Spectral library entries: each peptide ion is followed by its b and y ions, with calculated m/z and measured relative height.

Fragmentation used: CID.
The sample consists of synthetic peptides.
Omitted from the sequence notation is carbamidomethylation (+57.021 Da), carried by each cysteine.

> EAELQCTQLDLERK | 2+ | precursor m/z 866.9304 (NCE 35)
```
303.214;23.75 y_2
330.130;8.97 b_3
432.257;11.73 y_3
443.214;6.94 b_4
451.259;1.07 y_7++
501.783;0.85 y_8++
545.341;100.00 y_4
571.272;6.77 b_5
581.798;2.85 y_9++
645.827;26.17 y_10++
660.367;48.07 y_5
702.369;90.28 y_11++
731.303;7.16 b_6
766.891;43.38 y_12++
773.452;36.33 y_6
793.878;9.52 b_13++
802.409;47.07 y_13++
832.351;14.71 b_7
901.510;21.53 y_7
960.409;6.53 b_8
1002.558;45.58 y_8
1073.493;11.68 b_9
1162.589;86.43 y_9
1188.520;37.06 b_10
1290.647;29.47 y_10
1301.604;3.47 b_11
1403.731;8.72 y_11
1430.647;11.71 b_12
1532.774;0.58 y_12
1586.748;11.09 b_13
```

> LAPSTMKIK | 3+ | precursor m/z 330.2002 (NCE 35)
```
147.113;0.21 y_1
185.128;13.99 b_2
194.650;0.03 y_3++
260.170;0.19 y_4++
260.197;0.19 y_2
282.181;0.03 b_3
354.210;0.16 y_6++
365.202;0.04 b_7++
369.213;0.03 b_4
388.292;0.20 y_3
402.736;100.00 y_7++
421.744;0.21 b_8++
438.255;6.60 y_8++
470.261;0.02 b_5
519.332;0.13 y_4
601.301;0.02 b_6
620.380;0.53 y_5
707.412;0.13 y_6
729.396;0.01 b_7
```

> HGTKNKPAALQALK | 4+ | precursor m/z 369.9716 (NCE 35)
```
142.082;0.08 b_4+++
147.113;4.95 y_1
166.121;0.69 y_3++
180.096;0.02 b_5+++
195.088;1.73 b_2
212.619;1.29 b_4++
230.150;3.63 y_4++
255.145;0.27 b_7+++
260.197;3.70 y_2
269.640;1.57 b_5++
278.824;2.28 b_8+++
286.692;6.92 y_5++
296.135;1.84 b_3
302.503;2.15 b_9+++
322.211;1.45 y_6++
331.234;100.00 y_3
333.688;2.01 b_6++
340.198;25.54 b_10+++
351.885;5.29 y_10+++
357.729;2.73 y_7++
382.214;0.64 b_7++
382.884;11.46 b_11+++
394.584;0.46 y_11+++
406.255;4.93 y_8++
406.563;4.93 b_12+++
417.733;7.26 b_8++
424.230;2.60 b_4
428.266;0.58 y_12+++
444.258;6.23 b_13+++
447.273;2.30 y_13+++
453.251;22.69 b_9++
459.293;32.81 y_4
509.793;21.29 b_10++
527.324;1.77 y_10++
538.273;0.41 b_5
572.377;3.92 y_5
573.823;2.73 b_11++
591.372;0.25 y_11++
609.341;4.38 b_12++
643.414;0.49 y_6
666.368;0.31 b_6
714.451;0.07 y_7
811.504;0.07 y_8
1053.641;0.08 y_10
```